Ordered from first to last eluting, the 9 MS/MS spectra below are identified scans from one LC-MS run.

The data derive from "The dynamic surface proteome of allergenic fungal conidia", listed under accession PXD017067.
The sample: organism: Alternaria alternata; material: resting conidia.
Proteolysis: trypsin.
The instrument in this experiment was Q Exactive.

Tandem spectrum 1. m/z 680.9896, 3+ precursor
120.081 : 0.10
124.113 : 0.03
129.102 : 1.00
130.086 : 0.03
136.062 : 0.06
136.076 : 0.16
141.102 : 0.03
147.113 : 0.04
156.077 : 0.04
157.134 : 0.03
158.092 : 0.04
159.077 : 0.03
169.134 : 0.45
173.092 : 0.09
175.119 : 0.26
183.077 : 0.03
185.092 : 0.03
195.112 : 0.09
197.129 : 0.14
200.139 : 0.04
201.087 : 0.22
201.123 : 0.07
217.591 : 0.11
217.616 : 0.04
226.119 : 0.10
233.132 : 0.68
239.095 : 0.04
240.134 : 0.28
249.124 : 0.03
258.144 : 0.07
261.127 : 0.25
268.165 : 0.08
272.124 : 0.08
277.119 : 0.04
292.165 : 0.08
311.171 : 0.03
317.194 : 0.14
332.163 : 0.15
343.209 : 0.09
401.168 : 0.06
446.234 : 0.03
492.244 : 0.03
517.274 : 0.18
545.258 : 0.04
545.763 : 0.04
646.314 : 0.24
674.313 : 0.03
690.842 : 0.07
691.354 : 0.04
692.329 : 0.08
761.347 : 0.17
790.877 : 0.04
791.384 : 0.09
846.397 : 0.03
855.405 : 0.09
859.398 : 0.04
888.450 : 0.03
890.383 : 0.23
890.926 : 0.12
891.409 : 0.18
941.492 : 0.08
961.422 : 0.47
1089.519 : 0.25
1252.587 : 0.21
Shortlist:
1. M(+15.99)LAEAEKYKAEDEAEAAR (almost certain, 99%)
Bonds covered: 14 of 17
Fragment matches: 175.119 y1, 317.194 y3, 446.234 y4, 517.274 y5, 646.314 y6, 761.347 y7, 890.383 y8, 961.422 y9, 1089.519 y10, 545.258 y10(2+), 1252.587 y11, 690.842 y12(2+), 790.877 y14(2+), 855.405 y15(2+), 890.926 y16(2+), 261.127 b2, 332.163 b3, 158.092 y1-NH3, 846.397 y15-H2O(2+), 197.129 b2-CH4SO, 268.165 b3-CH4SO, 888.450 b8-CH4SO, 233.132 a2, 173.092 internal-AE-CO, 183.077 internal-AE-H2O, 200.139 internal-KA, 201.087 internal-AE, 240.134 internal-EK-H2O, 258.144 internal-EK, 272.124 internal-AEA, 292.165 internal-KY, 401.168 internal-AEAE, 492.244 internal-AEKY, 136.076 Y immonium, 545.763 y10(2+) isotope

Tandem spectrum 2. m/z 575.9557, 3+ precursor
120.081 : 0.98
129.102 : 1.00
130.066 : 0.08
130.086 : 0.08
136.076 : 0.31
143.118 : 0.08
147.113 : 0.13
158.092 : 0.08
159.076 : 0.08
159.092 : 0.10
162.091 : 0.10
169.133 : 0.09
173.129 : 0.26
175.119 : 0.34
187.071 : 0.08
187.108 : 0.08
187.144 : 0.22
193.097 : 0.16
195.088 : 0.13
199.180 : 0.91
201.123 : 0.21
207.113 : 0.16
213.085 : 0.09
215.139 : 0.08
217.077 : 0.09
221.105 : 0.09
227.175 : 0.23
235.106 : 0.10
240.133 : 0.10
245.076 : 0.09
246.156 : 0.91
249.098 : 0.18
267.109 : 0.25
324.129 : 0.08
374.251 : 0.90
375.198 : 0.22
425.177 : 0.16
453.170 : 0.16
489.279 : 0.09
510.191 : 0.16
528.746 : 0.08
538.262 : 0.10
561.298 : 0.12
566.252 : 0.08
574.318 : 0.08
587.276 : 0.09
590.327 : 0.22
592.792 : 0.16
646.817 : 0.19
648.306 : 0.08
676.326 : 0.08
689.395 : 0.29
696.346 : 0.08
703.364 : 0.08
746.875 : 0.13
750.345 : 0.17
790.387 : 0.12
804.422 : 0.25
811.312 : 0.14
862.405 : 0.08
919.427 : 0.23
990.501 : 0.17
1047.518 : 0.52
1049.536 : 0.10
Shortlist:
1. ILADEHGWDVTDARK (almost certain, 99%)
Bonds covered: 11 of 14
Fragment matches: 147.113 y1, 374.251 y3, 489.279 y4, 590.327 y5, 689.395 y6, 804.422 y7, 990.501 y8, 1047.518 y9, 592.792 y10(2+), 750.345 y13(2+), 538.262 y14(3+), 227.175 b2, 790.387 b14(2+), 129.102 y1-H2O, 130.086 y1-NH3, 648.306 y11-H2O(2+), 199.180 a2, 324.129 internal-EHG, 453.170 internal-ADEH, 159.092 W immonium

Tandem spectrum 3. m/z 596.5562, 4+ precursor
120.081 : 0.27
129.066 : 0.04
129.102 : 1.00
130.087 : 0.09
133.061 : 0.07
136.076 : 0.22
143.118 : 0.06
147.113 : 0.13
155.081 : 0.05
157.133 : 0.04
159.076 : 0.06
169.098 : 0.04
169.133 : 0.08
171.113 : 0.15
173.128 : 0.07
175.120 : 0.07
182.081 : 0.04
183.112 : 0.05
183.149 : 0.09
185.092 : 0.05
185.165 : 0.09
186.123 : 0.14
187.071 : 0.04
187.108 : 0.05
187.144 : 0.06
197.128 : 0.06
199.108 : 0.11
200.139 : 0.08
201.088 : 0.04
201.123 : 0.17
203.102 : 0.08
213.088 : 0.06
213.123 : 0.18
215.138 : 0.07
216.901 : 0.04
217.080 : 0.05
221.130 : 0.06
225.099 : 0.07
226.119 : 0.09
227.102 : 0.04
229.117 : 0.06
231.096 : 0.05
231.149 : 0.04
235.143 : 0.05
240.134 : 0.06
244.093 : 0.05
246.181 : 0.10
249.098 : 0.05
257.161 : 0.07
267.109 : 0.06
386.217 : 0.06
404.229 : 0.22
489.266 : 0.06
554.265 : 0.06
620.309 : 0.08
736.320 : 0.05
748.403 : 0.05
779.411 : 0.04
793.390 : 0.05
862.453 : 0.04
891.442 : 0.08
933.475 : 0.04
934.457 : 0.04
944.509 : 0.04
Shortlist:
1. AGKFPTPVSHAEDLANKMNEVK (almost certain, 99%)
Bonds covered: 12 of 21
Fragment matches: 147.113 y1, 246.181 y2, 489.266 y4, 620.309 y5, 748.403 y6, 862.453 y7, 933.475 y8, 793.390 y14(2+), 891.442 y16(2+), 129.066 b2, 257.161 b3, 404.229 b4, 129.102 y1-H2O, 130.087 y1-NH3, 240.134 b3-NH3, 120.081 b3-H2O(2+), 386.217 b4-H2O

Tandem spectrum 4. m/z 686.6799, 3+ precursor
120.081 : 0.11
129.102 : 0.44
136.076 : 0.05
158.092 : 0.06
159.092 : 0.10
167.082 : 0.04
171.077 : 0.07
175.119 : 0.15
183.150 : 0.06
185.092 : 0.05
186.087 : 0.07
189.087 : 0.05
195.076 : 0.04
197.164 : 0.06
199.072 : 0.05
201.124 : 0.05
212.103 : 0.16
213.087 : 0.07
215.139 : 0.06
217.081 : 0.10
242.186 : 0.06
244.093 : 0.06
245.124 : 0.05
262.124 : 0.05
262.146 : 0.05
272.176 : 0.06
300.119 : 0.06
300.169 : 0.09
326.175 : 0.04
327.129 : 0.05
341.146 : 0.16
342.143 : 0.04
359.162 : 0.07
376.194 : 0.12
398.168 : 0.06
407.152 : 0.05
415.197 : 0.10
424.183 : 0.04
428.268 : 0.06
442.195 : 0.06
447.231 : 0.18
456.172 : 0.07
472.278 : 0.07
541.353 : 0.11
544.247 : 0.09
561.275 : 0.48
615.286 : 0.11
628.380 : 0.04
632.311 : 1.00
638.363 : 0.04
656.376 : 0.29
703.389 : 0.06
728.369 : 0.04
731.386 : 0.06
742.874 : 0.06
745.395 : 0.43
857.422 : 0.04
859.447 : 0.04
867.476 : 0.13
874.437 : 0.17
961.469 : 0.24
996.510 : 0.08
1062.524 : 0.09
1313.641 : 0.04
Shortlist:
1. KIWLDPNETSEIANANSR (almost certain, 99%)
Bonds covered: 14 of 17
Fragment matches: 175.119 y1, 376.194 y3, 447.231 y4, 561.275 y5, 632.311 y6, 745.395 y7, 874.437 y8, 961.469 y9, 1062.524 y10, 242.186 b2, 428.268 b3, 541.353 b4, 656.376 b5, 867.476 b7, 996.510 b8, 1313.641 b11, 158.092 y1-NH3, 245.124 y2-NH3, 544.247 y5-NH3, 615.286 y6-NH3, 728.369 y7-NH3, 857.422 y8-NH3, 638.363 b5-H2O, 628.380 a5, 171.077 internal-TS-H2O, 185.092 internal-DP-CO, 186.087 internal-AN, 189.087 internal-TS, 199.072 internal-SE-H2O, 212.103 internal-PN, 213.087 internal-DP, 217.081 internal-SE, 244.093 internal-NE, 272.176 internal-IW-CO, 300.169 internal-IW, 327.129 internal-DPN, 341.146 internal-PNE, 415.197 internal-WLD, 442.195 internal-PNET, 456.172 internal-DPNE, 159.092 W immonium

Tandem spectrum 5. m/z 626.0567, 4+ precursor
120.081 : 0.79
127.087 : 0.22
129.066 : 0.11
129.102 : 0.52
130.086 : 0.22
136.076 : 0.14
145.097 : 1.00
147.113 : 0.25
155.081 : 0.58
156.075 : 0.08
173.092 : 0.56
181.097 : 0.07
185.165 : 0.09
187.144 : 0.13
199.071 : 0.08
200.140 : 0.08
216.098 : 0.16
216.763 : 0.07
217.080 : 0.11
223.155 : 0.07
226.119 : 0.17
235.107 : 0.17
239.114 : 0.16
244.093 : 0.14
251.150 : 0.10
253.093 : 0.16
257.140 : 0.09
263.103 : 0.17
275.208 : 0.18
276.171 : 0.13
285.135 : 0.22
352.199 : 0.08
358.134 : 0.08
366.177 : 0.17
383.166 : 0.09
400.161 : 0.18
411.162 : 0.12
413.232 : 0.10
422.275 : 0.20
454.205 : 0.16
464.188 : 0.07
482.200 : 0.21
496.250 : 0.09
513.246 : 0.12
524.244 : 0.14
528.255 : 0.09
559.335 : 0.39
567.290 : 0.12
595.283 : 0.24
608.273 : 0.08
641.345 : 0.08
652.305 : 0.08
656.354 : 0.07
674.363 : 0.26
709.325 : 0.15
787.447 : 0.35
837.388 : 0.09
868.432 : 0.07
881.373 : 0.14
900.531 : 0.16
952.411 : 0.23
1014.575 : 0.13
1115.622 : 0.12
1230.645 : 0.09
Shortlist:
1. ATAGDTHLGGQDFDTNLLDHFKK (almost certain, 99%)
Bonds covered: 11 of 22
Fragment matches: 147.113 y1, 275.208 y2, 422.275 y3, 559.335 y4, 674.363 y5, 787.447 y6, 900.531 y7, 1014.575 y8, 1115.622 y9, 1230.645 y10, 173.092 b2, 129.102 y1-H2O, 130.086 y1-NH3, 656.354 y5-H2O, 155.081 b2-H2O, 226.119 b3-H2O, 145.097 a2, 129.066 internal-AG, 199.071 internal-DT-H2O, 216.098 internal-TN, 217.080 internal-DT, 223.155 internal-HL-CO, 235.107 internal-DF-CO, 239.114 internal-TH, 244.093 internal-QD, 251.150 internal-HL, 253.093 internal-DH, 257.140 internal-HF-CO, 263.103 internal-DF, 276.171 internal-FK, 285.135 internal-HF, 352.199 internal-THL, 358.134 internal-GGQD, 366.177 internal-LDH, 400.161 internal-DHF, 411.162 internal-GDTH, 413.232 internal-HFK, 513.246 internal-LDHF, 528.255 internal-DHFK, 120.081 F immonium

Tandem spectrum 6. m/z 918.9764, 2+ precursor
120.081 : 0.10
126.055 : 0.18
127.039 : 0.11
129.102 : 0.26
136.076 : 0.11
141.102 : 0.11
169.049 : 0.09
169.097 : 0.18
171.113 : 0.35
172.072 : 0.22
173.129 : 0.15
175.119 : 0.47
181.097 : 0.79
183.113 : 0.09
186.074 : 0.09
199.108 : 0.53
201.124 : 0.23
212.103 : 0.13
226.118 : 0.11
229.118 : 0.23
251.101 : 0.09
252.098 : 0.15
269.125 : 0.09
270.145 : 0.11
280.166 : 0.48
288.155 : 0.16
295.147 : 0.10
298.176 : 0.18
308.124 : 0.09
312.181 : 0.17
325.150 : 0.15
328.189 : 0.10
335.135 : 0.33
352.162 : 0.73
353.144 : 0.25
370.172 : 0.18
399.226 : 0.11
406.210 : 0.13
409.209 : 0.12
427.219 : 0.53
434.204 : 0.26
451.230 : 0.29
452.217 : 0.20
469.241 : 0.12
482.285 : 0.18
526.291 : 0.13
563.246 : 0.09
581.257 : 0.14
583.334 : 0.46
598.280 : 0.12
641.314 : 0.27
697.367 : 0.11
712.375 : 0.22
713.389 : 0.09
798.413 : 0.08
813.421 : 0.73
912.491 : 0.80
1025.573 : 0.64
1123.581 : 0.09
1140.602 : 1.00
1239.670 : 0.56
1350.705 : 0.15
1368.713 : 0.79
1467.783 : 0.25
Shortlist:
1. GNPTVEVDIVTETGLHR (almost certain, 99%)
Bonds covered: 14 of 16
Fragment matches: 175.119 y1, 312.181 y2, 482.285 y4, 583.334 y5, 712.375 y6, 813.421 y7, 912.491 y8, 1025.573 y9, 1140.602 y10, 1239.670 y11, 1368.713 y12, 1467.783 y13, 172.072 b2, 269.125 b3, 370.172 b4, 469.241 b5, 598.280 b6, 1123.581 y10-NH3, 1350.705 y12-H2O, 252.098 b3-NH3, 352.162 b4-H2O, 353.144 b4-NH3, 451.230 b5-H2O, 452.217 b5-NH3, 581.257 b6-NH3, 171.113 internal-GL, 173.129 internal-TV-CO, 181.097 internal-PT-H2O, 183.113 internal-TV-H2O, 199.108 internal-PT, 201.124 internal-TV, 212.103 internal-NP, 229.118 internal-VE, 280.166 internal-PTV-H2O, 298.176 internal-PTV, 328.189 internal-VEV, 427.219 internal-PTVE, 526.291 internal-PTVEV, 641.314 internal-PTVEVD

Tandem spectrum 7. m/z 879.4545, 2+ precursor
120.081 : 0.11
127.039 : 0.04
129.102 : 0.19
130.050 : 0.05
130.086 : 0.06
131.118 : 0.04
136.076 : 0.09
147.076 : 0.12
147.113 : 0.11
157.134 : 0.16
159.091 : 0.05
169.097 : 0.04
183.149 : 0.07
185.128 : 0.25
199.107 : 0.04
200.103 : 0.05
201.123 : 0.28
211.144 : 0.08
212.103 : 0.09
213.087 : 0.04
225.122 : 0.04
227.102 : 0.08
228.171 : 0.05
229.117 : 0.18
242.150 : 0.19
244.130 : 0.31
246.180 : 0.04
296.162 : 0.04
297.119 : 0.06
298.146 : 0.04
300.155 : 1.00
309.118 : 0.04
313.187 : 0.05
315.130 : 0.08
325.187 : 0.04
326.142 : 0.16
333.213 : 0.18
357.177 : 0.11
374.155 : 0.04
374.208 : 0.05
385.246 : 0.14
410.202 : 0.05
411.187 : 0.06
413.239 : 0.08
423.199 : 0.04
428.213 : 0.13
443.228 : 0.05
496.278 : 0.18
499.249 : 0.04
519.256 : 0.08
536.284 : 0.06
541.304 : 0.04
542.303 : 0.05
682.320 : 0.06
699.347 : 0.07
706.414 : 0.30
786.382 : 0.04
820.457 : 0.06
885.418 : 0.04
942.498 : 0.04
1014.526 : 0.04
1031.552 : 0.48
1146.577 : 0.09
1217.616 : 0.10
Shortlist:
1. LADLQADPNNPLYSVK (almost certain, 99%)
Bonds covered: 12 of 15
Fragment matches: 147.113 y1, 246.180 y2, 333.213 y3, 496.278 y4, 706.414 y6, 820.457 y7, 1031.552 y9, 1146.577 y10, 1217.616 y11, 185.128 b2, 300.155 b3, 413.239 b4, 541.304 b5, 129.102 y1-H2O, 130.086 y1-NH3, 228.171 y2-H2O, 1014.526 y9-NH3, 157.134 a2, 385.246 a4, 183.149 internal-PL-CO, 200.103 internal-QA, 201.123 internal-DL-CO, 211.144 internal-PL, 212.103 internal-PN, 213.087 internal-DP, 229.117 internal-DL, 242.150 internal-LQ, 313.187 internal-LQA, 315.130 internal-QAD, 325.187 internal-NPL, 357.177 internal-DLQ, 374.208 internal-PLY, 423.199 internal-PNNP, 428.213 internal-ADLQ, 536.284 internal-PNNPL, 699.347 internal-PNNPLY, 136.076 Y immonium

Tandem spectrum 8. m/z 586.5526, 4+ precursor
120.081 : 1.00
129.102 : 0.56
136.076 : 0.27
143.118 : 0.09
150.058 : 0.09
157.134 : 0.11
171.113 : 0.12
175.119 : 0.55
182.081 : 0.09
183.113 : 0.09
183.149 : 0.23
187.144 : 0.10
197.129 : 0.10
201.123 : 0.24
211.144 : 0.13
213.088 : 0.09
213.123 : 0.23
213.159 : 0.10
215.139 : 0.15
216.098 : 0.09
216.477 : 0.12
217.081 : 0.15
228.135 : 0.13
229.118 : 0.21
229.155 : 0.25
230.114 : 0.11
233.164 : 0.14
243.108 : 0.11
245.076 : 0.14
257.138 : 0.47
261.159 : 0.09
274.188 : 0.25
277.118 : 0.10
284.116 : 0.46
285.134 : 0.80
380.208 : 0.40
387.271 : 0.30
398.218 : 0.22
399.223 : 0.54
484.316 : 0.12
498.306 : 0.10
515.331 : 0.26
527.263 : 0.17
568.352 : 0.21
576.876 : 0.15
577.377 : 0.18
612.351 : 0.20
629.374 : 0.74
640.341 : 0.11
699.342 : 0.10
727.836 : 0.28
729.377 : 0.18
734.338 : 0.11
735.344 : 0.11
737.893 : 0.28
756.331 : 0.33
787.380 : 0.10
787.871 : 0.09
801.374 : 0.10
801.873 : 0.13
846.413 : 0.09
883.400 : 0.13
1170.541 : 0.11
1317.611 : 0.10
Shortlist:
1. HFIEGGDLGNREEFINQLVR (almost certain, 99%)
Bonds covered: 12 of 19
Fragment matches: 175.119 y1, 274.188 y2, 387.271 y3, 515.331 y4, 629.374 y5, 737.893 y12(2+), 285.134 b2, 398.218 b3, 527.263 b4, 756.331 b7, 727.836 b13(2+), 801.374 b14(2+), 498.306 y4-NH3, 612.351 y5-NH3, 729.377 y12-NH3(2+), 380.208 b3-H2O, 257.138 a2, 143.118 internal-LG-CO, 171.113 internal-LG, 201.123 internal-DL-CO, 213.159 internal-LV, 228.135 internal-IN, 229.118 internal-DL, 233.164 internal-FI-CO, 243.108 internal-NQ, 261.159 internal-FI, 277.118 internal-EF, 120.081 F immonium, 801.873 b14(2+) isotope

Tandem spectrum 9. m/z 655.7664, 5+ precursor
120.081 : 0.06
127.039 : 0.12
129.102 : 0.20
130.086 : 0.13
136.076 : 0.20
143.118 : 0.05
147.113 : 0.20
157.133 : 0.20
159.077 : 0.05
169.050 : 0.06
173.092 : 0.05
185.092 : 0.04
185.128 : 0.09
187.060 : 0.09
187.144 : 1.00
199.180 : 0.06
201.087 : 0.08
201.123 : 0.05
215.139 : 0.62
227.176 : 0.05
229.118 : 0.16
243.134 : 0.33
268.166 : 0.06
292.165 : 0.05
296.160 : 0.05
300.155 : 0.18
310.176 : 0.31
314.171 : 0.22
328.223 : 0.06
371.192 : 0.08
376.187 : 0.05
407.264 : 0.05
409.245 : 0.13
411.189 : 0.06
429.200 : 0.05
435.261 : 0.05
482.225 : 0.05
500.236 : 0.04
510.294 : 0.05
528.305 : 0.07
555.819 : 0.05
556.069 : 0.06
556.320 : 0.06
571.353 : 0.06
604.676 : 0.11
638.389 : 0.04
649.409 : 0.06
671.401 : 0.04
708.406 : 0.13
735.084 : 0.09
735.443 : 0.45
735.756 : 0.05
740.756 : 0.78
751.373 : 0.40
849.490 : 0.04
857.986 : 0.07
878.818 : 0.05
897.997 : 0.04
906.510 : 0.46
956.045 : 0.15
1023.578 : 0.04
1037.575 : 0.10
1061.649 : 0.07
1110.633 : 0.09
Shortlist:
1. TLLEAIDAIDPPSRPTDKPLRLPLQDVYK (highly likely, 90%)
Bonds covered: 11 of 28
Fragment matches: 147.113 y1, 310.176 y2, 409.245 y3, 671.401 y11(2+), 735.443 y12(2+), 708.406 y18(3+), 1110.633 y19(2+), 740.756 y19(3+), 878.818 y23(3+), 215.139 b2, 328.223 b3, 528.305 b5, 129.102 y1-H2O, 130.086 y1-NH3, 292.165 y2-H2O, 510.294 b5-H2O, 187.144 a2, 157.133 internal-AI-CO, 173.092 internal-EA-CO, 185.092 internal-PS, 185.128 internal-AI, 199.180 internal-LL-CO, 201.087 internal-EA, 201.123 internal-ID-CO, 227.176 internal-LL, 229.118 internal-ID, 243.134 internal-LE, 296.160 internal-LEA-H2O, 300.155 internal-AID, 314.171 internal-LEA, 371.192 internal-AIDA, 429.200 internal-EAID, 136.076 Y immonium